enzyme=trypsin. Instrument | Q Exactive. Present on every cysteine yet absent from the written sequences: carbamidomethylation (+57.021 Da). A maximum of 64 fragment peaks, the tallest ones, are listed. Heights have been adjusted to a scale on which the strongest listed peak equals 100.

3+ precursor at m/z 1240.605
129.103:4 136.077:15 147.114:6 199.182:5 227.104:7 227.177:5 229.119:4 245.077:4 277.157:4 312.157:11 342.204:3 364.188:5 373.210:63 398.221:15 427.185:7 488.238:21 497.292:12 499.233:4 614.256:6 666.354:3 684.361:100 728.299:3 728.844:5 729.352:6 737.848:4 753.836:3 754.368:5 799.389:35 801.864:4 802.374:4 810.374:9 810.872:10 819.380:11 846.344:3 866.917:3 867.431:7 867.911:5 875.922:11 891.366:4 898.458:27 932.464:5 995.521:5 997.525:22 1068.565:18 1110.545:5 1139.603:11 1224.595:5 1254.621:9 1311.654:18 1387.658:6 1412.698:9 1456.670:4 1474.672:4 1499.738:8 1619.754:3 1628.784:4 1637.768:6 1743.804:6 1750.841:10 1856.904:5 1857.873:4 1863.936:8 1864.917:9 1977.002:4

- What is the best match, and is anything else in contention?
  IFHVPCLQDNYSYLIIDESTGDAAVVDPVDPEK (0.99)

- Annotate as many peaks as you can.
  - y1, 147.114
- y3, 373.210
- y4, 488.238
- y6, 684.361
- y7, 799.389
- y8, 898.458
- y9, 997.525
- y10, 1068.565
- y11, 1139.603
- y12, 1254.621
- y13, 1311.654
- y14, 1412.698
- y15, 1499.738
- y16, 1628.784
- y17, 1743.804
- y18, 1856.904
- b3, 398.221
- b4, 497.292
- b6, 754.368
- b8, 995.521
- b9, 1110.545
- b10, 1224.595
- b11, 1387.658
- b12(2+), 737.848
- b13, 1637.768
- b13(2+), 819.380
- b14, 1750.841
- b14(2+), 875.922
- b15, 1863.936
- b15(2+), 932.464
- b16, 1977.002
- y1-H2O, 129.103
- y6-H2O, 666.354
- b12-H2O, 1456.670
- b12-H2O(2+), 728.844
- b13-H2O, 1619.754
- b13-H2O(2+), 810.374
- b13-NH3(2+), 810.872
- b14-H2O(2+), 866.917
- internal LI-CO, 199.182
- internal PE, 227.104
- internal LI, 227.177
- internal ID, 229.119
- internal DE, 245.077
- internal YL, 277.157
- internal VDP, 312.157
- internal IID, 342.204
- internal SYL, 364.188
- internal DPVD, 427.185
- internal PCLQ, 499.233
- imm. Y, 136.077
- b12-H2O(2+) M+1, 729.352

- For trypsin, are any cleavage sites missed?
  Missed sites: 0.